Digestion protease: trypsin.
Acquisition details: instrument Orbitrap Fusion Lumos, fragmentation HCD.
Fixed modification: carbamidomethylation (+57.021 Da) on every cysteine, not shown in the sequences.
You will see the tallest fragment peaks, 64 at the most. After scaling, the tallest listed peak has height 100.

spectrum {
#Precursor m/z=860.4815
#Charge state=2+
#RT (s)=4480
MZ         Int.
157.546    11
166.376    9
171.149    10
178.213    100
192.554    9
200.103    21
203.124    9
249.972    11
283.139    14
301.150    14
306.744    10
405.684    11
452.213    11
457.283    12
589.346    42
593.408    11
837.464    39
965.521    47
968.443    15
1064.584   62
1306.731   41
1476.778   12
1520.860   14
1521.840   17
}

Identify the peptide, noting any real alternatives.
AQTLK(gg)VQTFPFLGR 99%

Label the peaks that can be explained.
b2 at 200.103 | b3-H2O at 283.139 | b3 at 301.150 | y5 at 589.346 | y7 at 837.464 | y8 at 965.521 | y9 at 1064.584 | y10 at 1306.731 | y12 at 1520.860

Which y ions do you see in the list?
y5, y7, y8, y9, y10 and y12.